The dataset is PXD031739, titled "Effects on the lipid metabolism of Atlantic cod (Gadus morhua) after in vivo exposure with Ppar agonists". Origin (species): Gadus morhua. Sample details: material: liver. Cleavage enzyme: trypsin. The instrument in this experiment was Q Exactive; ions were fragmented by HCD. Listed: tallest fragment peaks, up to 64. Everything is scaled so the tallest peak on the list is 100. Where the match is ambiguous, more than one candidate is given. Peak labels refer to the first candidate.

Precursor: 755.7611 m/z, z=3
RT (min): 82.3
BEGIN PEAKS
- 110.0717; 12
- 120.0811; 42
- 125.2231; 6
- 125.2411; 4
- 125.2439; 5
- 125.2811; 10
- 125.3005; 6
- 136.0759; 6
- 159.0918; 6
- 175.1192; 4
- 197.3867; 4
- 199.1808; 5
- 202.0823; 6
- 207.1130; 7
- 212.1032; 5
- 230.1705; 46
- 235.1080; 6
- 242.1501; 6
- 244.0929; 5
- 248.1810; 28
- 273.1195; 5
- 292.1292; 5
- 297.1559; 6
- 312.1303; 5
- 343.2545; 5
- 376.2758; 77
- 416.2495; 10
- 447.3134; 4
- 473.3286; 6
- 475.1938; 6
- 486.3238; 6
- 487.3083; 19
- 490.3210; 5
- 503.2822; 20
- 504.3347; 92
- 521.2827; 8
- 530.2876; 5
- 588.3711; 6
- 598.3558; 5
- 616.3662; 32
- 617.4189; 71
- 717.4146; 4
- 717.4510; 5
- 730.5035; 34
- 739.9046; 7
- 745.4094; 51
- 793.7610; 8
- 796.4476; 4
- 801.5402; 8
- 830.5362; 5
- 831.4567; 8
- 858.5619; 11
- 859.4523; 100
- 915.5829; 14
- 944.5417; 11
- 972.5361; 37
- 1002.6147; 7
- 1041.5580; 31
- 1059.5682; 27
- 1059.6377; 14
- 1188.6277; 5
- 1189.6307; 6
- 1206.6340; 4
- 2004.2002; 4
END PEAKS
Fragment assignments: 376.2758 is y1 +K[TMT6plex] | 504.3347 is y2 +Q | 617.4189 is y3 +L | 730.5035 is y4 +L | 801.5402 is y5 +A | 858.5619 is y6 +G | 915.5829 is y7 +G | 1002.6147 is y8 +S | 1059.6377 is y9 +G | 416.2495 is b1 +[TMT6plex]-W | 503.2822 is b2 +S | 616.3662 is b3 +I | 745.4094 is b4 +E | 859.4523 is b5 +N | 972.5361 is b6 +I | 1059.5682 is b7 +S | 1206.6340 is b8 +F | 486.3238 is y2-H2O | 487.3083 is y2-NH3 | 598.3558 is b3-H2O | 1041.5580 is b7-H2O | 1188.6277 is b8-H2O | 588.3711 is a3 | 717.4146 is a4 | 831.4567 is a5 | 944.5417 is a6 | 202.0823 is GSG internal | 207.1130 is SF-CO internal | 235.1080 is SF internal | 242.1501 is LQ internal | 244.0929 is EN internal | 273.1195 is SGGA internal | 292.1292 is SFG internal | 120.0811 is immonium F | 159.0918 is immonium W | 230.1705 is intact tag | 1189.6307 is b8-H2O 13C
Proposed sequence: [TMT6plex]-WSIENISFGSGGALLQK[TMT6plex] 99%
Calculated monoisotopic mass: 2264.2571 Da
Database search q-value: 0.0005
From protein: Nicotinamide phosphoribosyltransferase (NAMPT, A0A8C5A4M1)
Protein positions: 387-403
Species: Gadus morhua
Order not fixed by the main ion series: none